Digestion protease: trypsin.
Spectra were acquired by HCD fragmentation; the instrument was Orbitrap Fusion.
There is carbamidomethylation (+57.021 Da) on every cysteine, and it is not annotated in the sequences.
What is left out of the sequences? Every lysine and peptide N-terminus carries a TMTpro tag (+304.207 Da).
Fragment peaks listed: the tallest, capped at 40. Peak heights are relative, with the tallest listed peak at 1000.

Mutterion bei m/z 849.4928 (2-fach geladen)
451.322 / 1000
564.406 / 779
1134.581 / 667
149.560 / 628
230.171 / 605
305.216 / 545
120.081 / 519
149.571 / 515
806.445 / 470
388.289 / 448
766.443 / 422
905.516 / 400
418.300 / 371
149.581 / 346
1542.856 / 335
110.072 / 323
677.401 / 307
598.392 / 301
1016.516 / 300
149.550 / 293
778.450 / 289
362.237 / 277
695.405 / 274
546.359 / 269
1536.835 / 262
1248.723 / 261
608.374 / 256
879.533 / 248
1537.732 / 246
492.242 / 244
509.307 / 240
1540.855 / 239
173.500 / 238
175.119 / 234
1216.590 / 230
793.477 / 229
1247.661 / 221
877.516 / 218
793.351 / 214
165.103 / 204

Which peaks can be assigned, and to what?
| m/z | ion |
|---|---|
| 451.322 | y_1 |
| 564.406 | y_2 |
| 793.477 | y_4 |
| 418.300 | b_1 |
| 546.359 | b_2 |
| 677.401 | b_3 |
| 806.445 | b_4 |
| 905.516 | b_5 |
| 1134.581 | b_7 |
| 1247.661 | b_8 |
| 778.450 | a_4 |
| 877.516 | a_5 |
| 305.216 | intact tag |

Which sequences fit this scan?
LQMEVNDIK
ID confidence: 0.99

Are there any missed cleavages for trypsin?
No site was missed.

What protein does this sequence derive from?
SH3 domain-containing kinase-binding protein 1 (Sh3kbp1, Q8R550), residues 695 to 703.

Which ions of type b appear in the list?
b1, b2, b3, b4, b5, b7 and b8.

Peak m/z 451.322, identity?
Identity of m/z 451.322: y_1 - the last residue (K), charge 1+.